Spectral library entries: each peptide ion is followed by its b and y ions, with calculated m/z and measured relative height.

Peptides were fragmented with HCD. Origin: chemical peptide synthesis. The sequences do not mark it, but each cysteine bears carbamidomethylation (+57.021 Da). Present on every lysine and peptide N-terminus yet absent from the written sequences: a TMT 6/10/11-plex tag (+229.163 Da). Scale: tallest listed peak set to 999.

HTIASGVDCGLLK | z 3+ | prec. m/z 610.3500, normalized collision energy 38
234.6420 30 b2++
291.1841 100 b3++
326.7026 140 b4++
367.2291 170 b1
370.2186 60 b5++
376.2757 919 y1
398.7294 190 b6++
448.2636 50 b7++
468.2768 290 b2
489.3598 999 y2
505.7770 110 b8++
581.3608 260 b3
602.4438 160 y3
614.3031 30 b10++
652.3979 290 b4
659.4653 360 y4
739.4300 120 b5
796.4515 310 b6
819.4960 90 y5
895.5199 70 b7
934.5229 120 y6
1010.5468 120 b8
1227.5990 30 b10

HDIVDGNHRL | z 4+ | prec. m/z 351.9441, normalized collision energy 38
132.1019 40 y1
184.1182 380 b1++
213.1346 120 y3++
241.6317 240 b2++
270.1561 40 y4++
288.2030 220 y2
298.1737 30 b3++
298.6668 70 y5++
356.1803 60 y6++
367.2291 470 b1
425.2619 160 y3
482.2561 999 b2
539.3049 50 y4
595.3401 130 b3
596.3263 220 y5
711.3533 200 y6
810.4217 40 y7

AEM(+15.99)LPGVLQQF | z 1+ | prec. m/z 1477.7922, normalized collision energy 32
166.0863 21 y1
294.1448 54 y2
301.2073 129 b1
422.2034 32 y3
430.2499 354 b2
535.2875 32 y4
577.2853 591 b3
690.3694 784 b4
787.4221 75 b5
788.4301 999 y7
844.4436 247 b6
901.5142 97 y8
943.5120 612 b7
1056.5961 333 b8
1184.6547 215 b9
1312.7133 107 b10

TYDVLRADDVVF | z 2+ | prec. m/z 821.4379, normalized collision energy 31
166.0863 30 y1
265.1547 50 y2
331.2179 80 b1
489.2845 70 b6++
494.2812 20 b2
524.8030 10 b7++
582.3165 350 b8++
609.3082 330 b3
639.8300 999 b9++
689.3642 300 b10++
708.3766 100 b4
738.8984 420 b11++
934.4993 20 y8
1033.5676 130 y9
1148.5946 20 y10
1278.6527 20 b9
1311.6580 30 y11
1377.7212 20 b10

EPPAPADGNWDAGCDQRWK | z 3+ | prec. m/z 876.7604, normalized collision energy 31
359.2128 809 b1
359.7317 10 y3++
376.2757 80 y1
423.7610 559 y4++
456.2656 80 b2
561.2898 10 y6++
562.3550 60 y2
589.8005 20 y7++
624.3555 200 b4
625.3191 729 y8++
682.8326 30 y9++
775.8722 20 y10++
792.4453 30 b6
832.8937 10 y11++
846.5147 100 y4
861.4044 589 y12++
907.4723 230 b7
918.9179 40 y13++
954.4365 30 y14++
964.4937 20 b8
1002.9628 260 y15++
1033.9630 20 b17++
1038.4813 80 y16++
1078.5366 60 b9
1087.0078 160 y17++
1121.5724 20 y6
1135.5342 999 y18++
1178.5938 40 y7
1249.6309 90 y8
1264.6160 20 b10
1364.6578 30 y9
1379.6429 170 b11
1721.8015 30 y12
1782.7590 70 b15

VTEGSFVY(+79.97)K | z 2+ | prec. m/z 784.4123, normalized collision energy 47
329.2386 999 b1
376.2757 539 y1
430.2863 390 b2
559.3289 310 b3
616.3503 310 b4
619.3054 290 y2
620.2966 50 y8++
703.3824 490 b5
718.3738 140 y3
850.4508 250 b6
865.4422 40 y4
949.5192 90 b7
1009.4957 40 y6

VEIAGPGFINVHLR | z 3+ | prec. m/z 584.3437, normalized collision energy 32
175.1190 130 y1
213.1346 30 y3++
262.6688 20 y4++
288.2030 100 y2
319.6903 70 y5++
329.2386 40 b1
376.2323 100 y6++
425.2619 260 y3
449.7665 90 y7++
458.2812 230 b2
478.2773 40 y8++
524.3303 180 y4
526.8036 400 y9++
555.3143 150 y10++
571.3653 390 b3
590.8329 20 y11++
638.3733 849 y5
642.4024 470 b4
699.4238 999 b5
732.4141 20 b12++
751.4573 480 y6
788.9561 10 b13++
796.4766 30 b6
853.4981 579 b7
898.5258 190 y7
955.5472 340 y8
1000.5665 280 b8
1052.6000 110 y9
1109.6215 80 y10
1113.6505 40 b9
1180.6586 20 y11
1227.6935 30 b10
1326.7620 10 b11

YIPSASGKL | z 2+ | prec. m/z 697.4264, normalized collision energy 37
393.2336 999 b1
444.7712 40 y7++
489.3598 40 y2
501.3133 10 y8++
506.3176 589 b2
546.3813 50 y3
631.8791 70 b8++
633.4133 120 y4
690.4024 30 b4
704.4504 70 y5
761.4395 30 b5
791.4824 70 y6
848.4716 20 b6
888.5352 789 y7
1001.6193 100 y8

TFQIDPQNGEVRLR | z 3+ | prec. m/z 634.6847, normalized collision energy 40
175.1190 350 y1
272.1899 80 y4++
288.2030 90 y2
331.2179 270 b1
365.2219 40 y6++
422.2434 40 y7++
444.3041 20 y3
478.2863 340 b2
486.2727 80 y8++
534.7991 999 y9++
543.3726 80 y4
606.3448 649 b3
719.4290 110 b4
729.4366 60 y6
834.4559 679 b5
843.4796 110 y7
864.4675 10 b13++
931.5087 10 b6
971.5381 40 y8
1068.5908 90 y9
1183.6178 10 y10

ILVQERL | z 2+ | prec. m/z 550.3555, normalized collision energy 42
132.1019 80 y1
288.2030 330 y2
343.2543 619 b1
417.2456 60 y3
456.3383 999 b2
484.8082 90 b6++
545.3042 80 y4
555.4067 769 b3
644.3726 360 y5
683.4653 320 b4
757.4567 340 y6
812.5079 180 b5

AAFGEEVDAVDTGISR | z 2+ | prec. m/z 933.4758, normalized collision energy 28
175.1190 6 y1
262.1510 3 y2
301.2073 16 b1
372.2444 17 b2
432.2565 3 y4
519.3129 13 b3
533.3042 64 y5
576.3343 4 b4
648.3311 4 y6
705.3769 7 b5
747.3995 2 y7
818.4366 28 y8
834.4195 8 b6
933.4636 999 y9
1032.5320 4 y10
1048.5149 20 b8
1119.5520 3 b9
1161.5746 3 y11
1218.6204 3 b10
1290.6172 1 y12
1333.6473 15 b11
1347.6387 4 y13
1491.7164 1 b13
1494.7070 3 y14
1565.7441 3 y15

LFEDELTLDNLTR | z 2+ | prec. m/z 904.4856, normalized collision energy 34
175.1190 230 y1
276.1666 50 y2
343.2543 539 b1
389.2507 40 y3
490.3227 170 b2
503.2936 999 y4
618.3206 60 y5
619.3653 150 b3
731.4046 50 y6
734.3922 390 b4
832.4523 80 y7
863.4348 190 b5
945.5364 100 y8
976.5189 140 b6
1074.5790 220 y9
1077.5665 90 b7
1189.6060 90 y10
1190.6506 60 b8
1305.6776 190 b9
1318.6486 70 y11
1419.7205 30 b10
1465.7169 110 y12